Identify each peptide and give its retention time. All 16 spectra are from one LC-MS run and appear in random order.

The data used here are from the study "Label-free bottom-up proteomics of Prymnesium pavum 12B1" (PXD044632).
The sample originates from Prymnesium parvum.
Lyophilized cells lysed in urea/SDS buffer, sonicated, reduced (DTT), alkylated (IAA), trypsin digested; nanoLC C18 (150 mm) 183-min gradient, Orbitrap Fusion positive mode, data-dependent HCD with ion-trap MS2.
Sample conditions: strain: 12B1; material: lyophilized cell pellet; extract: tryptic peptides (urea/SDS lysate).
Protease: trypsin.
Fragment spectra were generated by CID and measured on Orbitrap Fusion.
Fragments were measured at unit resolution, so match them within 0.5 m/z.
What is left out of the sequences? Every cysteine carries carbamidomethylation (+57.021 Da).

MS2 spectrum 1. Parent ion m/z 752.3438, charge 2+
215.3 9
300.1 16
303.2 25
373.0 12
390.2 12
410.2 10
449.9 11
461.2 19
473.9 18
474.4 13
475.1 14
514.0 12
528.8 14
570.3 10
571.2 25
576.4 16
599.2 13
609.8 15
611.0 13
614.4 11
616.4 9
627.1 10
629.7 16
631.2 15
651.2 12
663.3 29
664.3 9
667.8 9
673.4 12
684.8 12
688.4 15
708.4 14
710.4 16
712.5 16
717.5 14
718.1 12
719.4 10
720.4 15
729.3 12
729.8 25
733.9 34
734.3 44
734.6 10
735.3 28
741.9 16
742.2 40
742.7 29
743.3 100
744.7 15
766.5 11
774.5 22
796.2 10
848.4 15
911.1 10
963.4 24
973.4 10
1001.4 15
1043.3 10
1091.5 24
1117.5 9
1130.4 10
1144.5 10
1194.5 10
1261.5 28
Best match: LEGLQDEEEASAGR
Chance of being right: 0.99
Peaks accounted for: 300.1 (b3); 303.2 (y3); 390.2 (y4); 461.2 (y5); 631.2 (y12²⁺); 719.4 (y7); 743.3 (precursor-H2O²⁺); 848.4 (y8); 963.4 (y9); 1091.5 (y10); 1261.5 (y12)
Eluted at 51.6 min

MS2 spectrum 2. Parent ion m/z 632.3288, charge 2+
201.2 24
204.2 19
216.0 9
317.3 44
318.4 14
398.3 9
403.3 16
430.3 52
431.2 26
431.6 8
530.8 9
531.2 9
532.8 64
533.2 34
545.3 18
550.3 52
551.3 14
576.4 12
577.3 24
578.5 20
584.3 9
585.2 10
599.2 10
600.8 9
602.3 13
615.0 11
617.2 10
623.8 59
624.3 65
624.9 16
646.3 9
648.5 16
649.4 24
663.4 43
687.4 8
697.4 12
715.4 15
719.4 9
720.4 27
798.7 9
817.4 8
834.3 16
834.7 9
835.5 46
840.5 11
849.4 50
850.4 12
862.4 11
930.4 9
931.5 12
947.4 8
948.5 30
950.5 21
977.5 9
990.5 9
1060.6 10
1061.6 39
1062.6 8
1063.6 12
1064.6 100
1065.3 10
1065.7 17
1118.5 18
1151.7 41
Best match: ISNDDAAFILGK
Chance of being right: 0.99
Peaks accounted for: 201.2 (b2); 204.2 (y2); 317.3 (y3); 430.3 (b4); 532.8 (y10²⁺); 545.3 (b5); 577.3 (y5); 648.5 (y6); 687.4 (b7); 719.4 (y7); 817.4 (b8-NH3); 930.4 (b9-NH3); 931.5 (y9-H2O); 947.4 (b9); 1060.6 (b10); 1063.6 (y10)
Eluted at 81.0 min

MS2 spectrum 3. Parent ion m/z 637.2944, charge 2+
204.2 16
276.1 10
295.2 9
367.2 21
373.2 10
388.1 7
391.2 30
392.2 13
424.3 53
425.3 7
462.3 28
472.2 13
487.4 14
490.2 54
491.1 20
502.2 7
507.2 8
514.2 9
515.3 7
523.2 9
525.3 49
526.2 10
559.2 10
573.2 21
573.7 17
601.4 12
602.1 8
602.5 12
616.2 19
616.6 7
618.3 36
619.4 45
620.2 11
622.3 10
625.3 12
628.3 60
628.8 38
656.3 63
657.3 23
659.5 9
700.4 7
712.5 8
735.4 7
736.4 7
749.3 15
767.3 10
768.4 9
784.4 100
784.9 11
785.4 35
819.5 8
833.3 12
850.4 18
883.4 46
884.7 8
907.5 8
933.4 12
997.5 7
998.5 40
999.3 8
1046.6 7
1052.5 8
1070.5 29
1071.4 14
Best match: AGFDVQMTGYGK
Chance of being right: 0.99
Peaks accounted for: 204.2 (y2); 276.1 (b3); 367.2 (y3); 373.2 (b4-H2O); 391.2 (b4); 424.3 (y4); 425.3 (y4 iso1); 462.3 (a5); 472.2 (b5-H2O); 490.2 (b5); 491.1 (b5 iso1); 507.2 (y5-H2O); 525.3 (y5); 526.2 (y5 iso1); 573.2 (y10²⁺); 618.3 (b6); 628.3 (precursor-H2O²⁺); 656.3 (y6); 657.3 (y6 iso1); 749.3 (b7); 767.3 (y7-NH3); 784.4 (y7); 833.3 (b8-NH3); 850.4 (b8); 883.4 (y8); 907.5 (b9); 998.5 (y9); 1052.5 (b10-H2O); 1070.5 (b10); 1071.4 (b10 iso1)
Eluted at 73.2 min

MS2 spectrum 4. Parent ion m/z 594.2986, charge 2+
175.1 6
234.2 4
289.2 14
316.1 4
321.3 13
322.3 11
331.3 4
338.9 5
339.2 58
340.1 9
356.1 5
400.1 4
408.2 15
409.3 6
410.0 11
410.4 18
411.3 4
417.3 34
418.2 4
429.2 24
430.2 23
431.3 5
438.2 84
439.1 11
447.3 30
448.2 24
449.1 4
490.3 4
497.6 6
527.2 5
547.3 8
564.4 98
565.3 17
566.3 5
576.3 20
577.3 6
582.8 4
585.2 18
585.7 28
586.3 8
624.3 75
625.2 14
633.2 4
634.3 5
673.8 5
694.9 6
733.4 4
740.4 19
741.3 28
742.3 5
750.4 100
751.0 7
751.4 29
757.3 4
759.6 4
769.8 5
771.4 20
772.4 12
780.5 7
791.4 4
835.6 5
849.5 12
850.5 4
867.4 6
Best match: (pyro)-QVQVWFQNR
Chance of being right: 0.99
Peaks accounted for: 175.1 (y1); 289.2 (y2); 321.3 (b3-H2O); 339.2 (b3); 417.3 (y3); 418.2 (y3 iso1); 438.2 (b4); 439.1 (b4 iso1); 547.3 (y4-NH3); 564.4 (y4); 565.3 (y4 iso1); 585.2 (precursor-H2O²⁺); 624.3 (b5); 625.2 (b5 iso1); 733.4 (y5-NH3); 750.4 (y5); 771.4 (b6); 772.4 (b6 iso1); 849.5 (y6); 850.5 (y6 iso1)
Eluted at 103.0 min

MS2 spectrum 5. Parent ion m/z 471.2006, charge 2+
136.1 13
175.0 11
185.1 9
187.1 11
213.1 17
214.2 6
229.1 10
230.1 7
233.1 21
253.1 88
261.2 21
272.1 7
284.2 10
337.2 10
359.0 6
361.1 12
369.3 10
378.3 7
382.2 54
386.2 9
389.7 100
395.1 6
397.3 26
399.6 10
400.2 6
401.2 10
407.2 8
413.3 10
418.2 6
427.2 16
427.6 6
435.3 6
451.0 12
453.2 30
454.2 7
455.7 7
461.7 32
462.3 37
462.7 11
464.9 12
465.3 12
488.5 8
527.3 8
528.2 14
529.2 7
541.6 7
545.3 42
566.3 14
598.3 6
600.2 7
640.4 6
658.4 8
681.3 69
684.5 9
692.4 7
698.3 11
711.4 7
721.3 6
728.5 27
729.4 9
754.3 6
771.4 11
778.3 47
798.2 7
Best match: YPDDFER
Chance of being right: 0.98
Peaks accounted for: 175.0 (y1); 233.1 (a2); 261.2 (b2); 389.7 (y6²⁺); 462.3 (precursor-H2O²⁺); 566.3 (y4); 681.3 (y5); 778.3 (y6)
Eluted at 45.2 min

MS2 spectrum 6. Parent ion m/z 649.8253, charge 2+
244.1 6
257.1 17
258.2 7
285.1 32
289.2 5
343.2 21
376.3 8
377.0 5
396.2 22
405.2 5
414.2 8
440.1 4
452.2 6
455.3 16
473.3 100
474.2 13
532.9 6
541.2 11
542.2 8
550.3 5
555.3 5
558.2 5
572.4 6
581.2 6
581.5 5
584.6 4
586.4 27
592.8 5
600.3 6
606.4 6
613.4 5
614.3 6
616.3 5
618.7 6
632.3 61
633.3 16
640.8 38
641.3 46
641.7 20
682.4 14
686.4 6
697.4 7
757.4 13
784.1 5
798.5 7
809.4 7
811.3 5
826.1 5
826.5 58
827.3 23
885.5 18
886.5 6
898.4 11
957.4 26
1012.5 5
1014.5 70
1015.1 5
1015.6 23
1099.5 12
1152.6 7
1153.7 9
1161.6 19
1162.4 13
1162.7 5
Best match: HFEQANVPGTAK
Chance of being right: 0.99
Peaks accounted for: 257.1 (a2); 285.1 (b2); 376.3 (y4); 396.2 (b3-H2O); 414.2 (b3); 455.3 (y5-H2O); 473.3 (y5); 474.2 (y5 iso1); 541.2 (b10²⁺); 542.2 (b4); 555.3 (y6-NH3); 613.4 (b5); 641.3 (precursor-H2O²⁺); 686.4 (y7); 757.4 (y8); 809.4 (b7-NH3); 826.5 (b7); 827.3 (b7 iso1); 885.5 (y9); 886.5 (y9 iso1); 1014.5 (y10); 1152.6 (b11); 1161.6 (y11)
Eluted at 27.9 min

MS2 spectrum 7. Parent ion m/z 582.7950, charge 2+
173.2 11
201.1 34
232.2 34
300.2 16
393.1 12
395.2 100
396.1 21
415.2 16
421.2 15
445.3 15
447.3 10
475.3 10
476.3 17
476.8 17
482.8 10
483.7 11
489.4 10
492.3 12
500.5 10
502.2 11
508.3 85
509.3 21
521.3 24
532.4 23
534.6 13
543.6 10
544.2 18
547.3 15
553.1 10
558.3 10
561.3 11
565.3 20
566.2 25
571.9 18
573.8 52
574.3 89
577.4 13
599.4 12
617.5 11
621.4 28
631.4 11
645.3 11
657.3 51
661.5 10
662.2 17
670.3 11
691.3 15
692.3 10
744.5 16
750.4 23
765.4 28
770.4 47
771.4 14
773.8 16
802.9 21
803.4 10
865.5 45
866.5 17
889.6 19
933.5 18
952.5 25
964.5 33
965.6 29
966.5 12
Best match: AEVDEIIYGR
Chance of being right: 0.99
Peaks accounted for: 201.1 (b2); 232.2 (y2); 300.2 (b3); 395.2 (y3); 396.1 (y3 iso1); 415.2 (b4); 482.8 (y8²⁺); 508.3 (y4); 509.3 (y4 iso1); 544.2 (b5); 547.3 (y9²⁺); 573.8 (precursor-H2O²⁺); 621.4 (y5); 657.3 (b6); 750.4 (y6); 770.4 (b7); 771.4 (b7 iso1); 865.5 (y7); 866.5 (y7 iso1); 933.5 (b8); 964.5 (y8)
Eluted at 73.0 min

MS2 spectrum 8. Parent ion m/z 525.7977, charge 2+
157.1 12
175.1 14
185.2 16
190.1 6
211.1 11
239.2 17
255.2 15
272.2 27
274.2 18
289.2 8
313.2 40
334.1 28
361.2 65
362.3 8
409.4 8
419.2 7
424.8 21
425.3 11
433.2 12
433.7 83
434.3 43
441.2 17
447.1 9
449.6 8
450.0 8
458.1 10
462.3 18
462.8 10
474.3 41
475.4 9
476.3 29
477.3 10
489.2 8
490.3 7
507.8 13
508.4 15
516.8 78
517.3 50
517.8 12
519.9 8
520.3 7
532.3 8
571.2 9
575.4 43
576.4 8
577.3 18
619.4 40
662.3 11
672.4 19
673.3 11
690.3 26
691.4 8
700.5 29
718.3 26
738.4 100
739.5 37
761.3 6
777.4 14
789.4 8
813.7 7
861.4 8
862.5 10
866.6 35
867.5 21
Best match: ALQYTISVR
Chance of being right: 0.99
Peaks accounted for: 157.1 (a2 or y1-H2O); 175.1 (y1); 185.2 (b2); 274.2 (y2); 313.2 (b3); 361.2 (y3); 362.3 (y3 iso1); 433.7 (y7²⁺); 474.3 (y4); 475.4 (y4 iso1); 476.3 (b4); 477.3 (b4 iso1); 516.8 (precursor-H2O²⁺); 575.4 (y5); 576.4 (y5 iso1); 577.3 (b5); 672.4 (b6-H2O); 673.3 (b6-H2O iso1); 690.3 (b6); 691.4 (b6 iso1); 738.4 (y6); 739.5 (y6 iso1); 777.4 (b7); 866.6 (y7); 867.5 (y7 iso1)
Eluted at 65.2 min

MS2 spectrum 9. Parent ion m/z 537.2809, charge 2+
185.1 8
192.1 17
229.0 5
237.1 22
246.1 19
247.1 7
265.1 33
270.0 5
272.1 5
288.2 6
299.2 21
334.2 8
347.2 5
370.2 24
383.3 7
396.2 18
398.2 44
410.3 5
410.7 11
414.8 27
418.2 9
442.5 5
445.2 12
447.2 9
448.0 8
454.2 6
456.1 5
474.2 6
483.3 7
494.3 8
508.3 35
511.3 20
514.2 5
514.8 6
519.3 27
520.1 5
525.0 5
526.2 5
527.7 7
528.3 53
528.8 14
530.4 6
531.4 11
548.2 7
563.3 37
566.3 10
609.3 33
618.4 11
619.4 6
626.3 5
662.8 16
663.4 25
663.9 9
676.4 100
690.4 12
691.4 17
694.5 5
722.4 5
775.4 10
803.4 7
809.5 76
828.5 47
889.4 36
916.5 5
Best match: YTSLTGYLR
Chance of being right: 0.99
Peaks accounted for: 237.1 (a2); 265.1 (b2); 288.2 (y2); 334.2 (b3-H2O); 447.2 (b4-H2O); 508.3 (y4); 528.3 (precursor-H2O²⁺); 548.2 (b5-H2O); 566.3 (b5); 609.3 (y5); 722.4 (y6); 809.5 (y7)
Eluted at 73.9 min

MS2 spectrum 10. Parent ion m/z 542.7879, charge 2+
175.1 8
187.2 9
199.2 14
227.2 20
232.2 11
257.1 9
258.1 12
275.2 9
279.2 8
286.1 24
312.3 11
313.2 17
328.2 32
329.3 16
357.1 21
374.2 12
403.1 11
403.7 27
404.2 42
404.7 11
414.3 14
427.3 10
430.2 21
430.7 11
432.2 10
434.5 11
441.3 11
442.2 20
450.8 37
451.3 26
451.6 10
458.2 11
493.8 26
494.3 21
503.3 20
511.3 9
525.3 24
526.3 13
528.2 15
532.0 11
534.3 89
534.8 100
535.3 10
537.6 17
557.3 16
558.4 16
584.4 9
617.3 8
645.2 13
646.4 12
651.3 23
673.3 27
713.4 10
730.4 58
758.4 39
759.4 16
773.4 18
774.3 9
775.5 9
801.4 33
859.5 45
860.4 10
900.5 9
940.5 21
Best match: ALQQSPLDGR
Chance of being right: 0.99
Peaks accounted for: 175.1 (y1); 232.2 (y2); 279.2 (y5²⁺); 313.2 (b3); 441.3 (b4); 450.8 (y8²⁺); 511.3 (b5-NH3); 528.2 (b5); 534.3 (precursor-H2O²⁺); 534.8 (precursor-NH3²⁺); 557.3 (y5); 900.5 (y8)
Eluted at 38.6 min

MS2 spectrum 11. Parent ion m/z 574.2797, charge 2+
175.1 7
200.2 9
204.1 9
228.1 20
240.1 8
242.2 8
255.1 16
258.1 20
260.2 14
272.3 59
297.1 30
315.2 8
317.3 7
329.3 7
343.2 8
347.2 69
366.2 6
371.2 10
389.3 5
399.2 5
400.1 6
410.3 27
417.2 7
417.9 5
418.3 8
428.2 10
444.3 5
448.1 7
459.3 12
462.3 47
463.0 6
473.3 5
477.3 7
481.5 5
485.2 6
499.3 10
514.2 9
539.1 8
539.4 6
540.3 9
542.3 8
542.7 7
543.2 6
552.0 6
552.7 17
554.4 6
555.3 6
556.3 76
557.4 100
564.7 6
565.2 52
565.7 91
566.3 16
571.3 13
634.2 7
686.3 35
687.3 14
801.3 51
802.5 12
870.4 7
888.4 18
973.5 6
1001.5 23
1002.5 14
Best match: RGEIDDDSLK
Chance of being right: 0.99
Peaks accounted for: 242.2 (y2-H2O); 260.2 (y2); 315.2 (a3); 329.3 (y3-H2O); 343.2 (b3); 347.2 (y3); 428.2 (a4); 444.3 (y4-H2O); 462.3 (y4); 554.4 (b5-NH3); 565.2 (precursor-H2O²⁺); 571.3 (b5); 686.3 (b6); 687.3 (b6 iso1); 801.3 (b7); 802.5 (b7 iso1); 870.4 (b8-H2O); 888.4 (b8); 1001.5 (b9); 1002.5 (b9 iso1)
Eluted at 25.1 min

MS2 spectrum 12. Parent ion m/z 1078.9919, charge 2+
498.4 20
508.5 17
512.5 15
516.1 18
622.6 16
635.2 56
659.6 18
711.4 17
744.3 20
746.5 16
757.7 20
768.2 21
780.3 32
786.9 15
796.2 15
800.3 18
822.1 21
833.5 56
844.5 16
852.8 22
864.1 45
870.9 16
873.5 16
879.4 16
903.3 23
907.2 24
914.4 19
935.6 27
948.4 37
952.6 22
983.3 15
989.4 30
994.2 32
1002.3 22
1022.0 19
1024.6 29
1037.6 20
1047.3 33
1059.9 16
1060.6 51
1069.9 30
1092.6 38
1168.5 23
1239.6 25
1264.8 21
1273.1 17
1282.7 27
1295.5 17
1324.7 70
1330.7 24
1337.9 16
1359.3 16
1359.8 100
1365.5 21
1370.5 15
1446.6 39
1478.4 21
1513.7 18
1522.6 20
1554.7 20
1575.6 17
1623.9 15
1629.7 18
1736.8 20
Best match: M(ox)TSFVESPENADPTTLM(ox)VR
Chance of being right: 0.99
Peaks accounted for: 635.2 (y5); 711.4 (b6); 780.3 (b7-H2O); 833.5 (y7); 948.4 (y8); 1024.6 (b9); 1069.9 (precursor-H2O²⁺); 1324.7 (b12); 1359.8 (y12); 1446.6 (y13); 1522.6 (b14); 1575.6 (y14); 1623.9 (b15); 1736.8 (b16)
Eluted at 80.7 min

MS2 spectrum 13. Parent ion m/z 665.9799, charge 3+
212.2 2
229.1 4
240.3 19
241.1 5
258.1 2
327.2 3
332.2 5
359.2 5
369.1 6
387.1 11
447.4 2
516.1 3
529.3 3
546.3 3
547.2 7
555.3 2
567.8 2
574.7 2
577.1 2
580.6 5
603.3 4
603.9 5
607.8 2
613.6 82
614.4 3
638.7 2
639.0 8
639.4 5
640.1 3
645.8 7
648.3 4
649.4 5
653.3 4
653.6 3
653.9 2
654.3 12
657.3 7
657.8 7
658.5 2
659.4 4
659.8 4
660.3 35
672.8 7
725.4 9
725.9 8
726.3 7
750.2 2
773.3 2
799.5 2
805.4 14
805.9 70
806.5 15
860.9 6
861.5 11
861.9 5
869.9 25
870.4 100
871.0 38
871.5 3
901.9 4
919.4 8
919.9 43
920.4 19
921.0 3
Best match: GTVECDEASQM(ox)LIVDGKK
Chance of being right: 0.99
Peaks accounted for: 240.3 (b3-H2O); 332.2 (y3); 369.1 (b4-H2O); 387.1 (b4); 447.4 (y4); 546.3 (y5); 547.2 (b5); 567.8 (y10²⁺); 603.3 (y11²⁺); 613.6 (y16³⁺); 659.4 (y6); 725.4 (y13²⁺); 805.4 (y14²⁺); 861.5 (b16²⁺); 869.9 (y15²⁺); 919.9 (y16²⁺)
Eluted at 52.0 min

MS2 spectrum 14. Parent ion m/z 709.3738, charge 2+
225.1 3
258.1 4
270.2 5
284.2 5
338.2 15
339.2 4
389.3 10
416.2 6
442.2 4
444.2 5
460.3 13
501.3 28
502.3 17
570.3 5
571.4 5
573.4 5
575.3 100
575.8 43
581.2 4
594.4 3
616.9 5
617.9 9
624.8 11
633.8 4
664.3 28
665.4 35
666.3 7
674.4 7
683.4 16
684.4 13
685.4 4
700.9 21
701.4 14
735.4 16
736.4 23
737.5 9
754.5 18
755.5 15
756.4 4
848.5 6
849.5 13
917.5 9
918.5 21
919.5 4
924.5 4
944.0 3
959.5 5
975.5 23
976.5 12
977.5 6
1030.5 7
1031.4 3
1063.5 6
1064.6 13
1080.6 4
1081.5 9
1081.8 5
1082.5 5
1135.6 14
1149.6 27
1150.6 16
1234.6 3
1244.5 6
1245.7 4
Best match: ALVASQLAYYYR
Chance of being right: 0.99
Peaks accounted for: 284.2 (b3); 338.2 (y2); 442.2 (b5); 501.3 (y3); 570.3 (b6); 664.3 (y4); 683.4 (b7); 735.4 (y5); 754.5 (b8); 848.5 (y6); 917.5 (b9); 959.5 (y7-NH3); 976.5 (y7); 977.5 (y7 iso1); 1080.6 (b10)
Eluted at 88.1 min

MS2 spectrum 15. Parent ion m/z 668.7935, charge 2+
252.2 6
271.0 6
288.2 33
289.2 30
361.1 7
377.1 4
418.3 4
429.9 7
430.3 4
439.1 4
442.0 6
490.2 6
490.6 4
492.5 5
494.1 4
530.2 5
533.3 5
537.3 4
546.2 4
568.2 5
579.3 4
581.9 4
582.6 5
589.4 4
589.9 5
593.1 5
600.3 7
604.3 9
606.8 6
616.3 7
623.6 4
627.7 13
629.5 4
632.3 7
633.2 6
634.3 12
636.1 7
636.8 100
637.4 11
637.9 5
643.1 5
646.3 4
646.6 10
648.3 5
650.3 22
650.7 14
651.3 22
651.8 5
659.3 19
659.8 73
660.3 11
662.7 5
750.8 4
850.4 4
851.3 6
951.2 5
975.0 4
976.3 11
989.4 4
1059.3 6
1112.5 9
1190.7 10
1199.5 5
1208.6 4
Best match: HSM(ox)M(ox)DNLDTLK
Chance of being right: 0.99
Peaks accounted for: 361.1 (y3); 589.4 (y5); 616.3 (b5-H2O); 634.3 (b5); 659.8 (precursor-H2O²⁺); 976.3 (b8); 1059.3 (b9-H2O); 1112.5 (y9); 1190.7 (b10); 1199.5 (y10)
Eluted at 28.8 min

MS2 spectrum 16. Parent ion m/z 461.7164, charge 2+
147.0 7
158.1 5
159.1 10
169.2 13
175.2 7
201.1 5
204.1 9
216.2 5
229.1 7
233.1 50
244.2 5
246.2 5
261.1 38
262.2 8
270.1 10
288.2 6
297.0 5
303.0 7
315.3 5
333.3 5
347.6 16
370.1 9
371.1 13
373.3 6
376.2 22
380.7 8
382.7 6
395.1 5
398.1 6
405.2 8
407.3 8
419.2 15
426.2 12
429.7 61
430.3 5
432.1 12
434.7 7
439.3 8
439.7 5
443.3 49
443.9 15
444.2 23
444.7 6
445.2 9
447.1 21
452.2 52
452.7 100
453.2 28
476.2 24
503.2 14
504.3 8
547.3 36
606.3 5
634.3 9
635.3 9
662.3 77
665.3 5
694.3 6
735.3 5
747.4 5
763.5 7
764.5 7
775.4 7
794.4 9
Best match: M(ox)LDAGGGTGK
Chance of being right: 0.99
Peaks accounted for: 147.0 (y1); 204.1 (y2); 233.1 (a2); 261.1 (b2); 288.2 (y3-NH3); 376.2 (b3); 419.2 (y5 or a4); 447.1 (b4); 452.7 (precursor-H2O²⁺); 476.2 (y6); 547.3 (y7); 662.3 (y8); 775.4 (y9)
Eluted at 8.9 min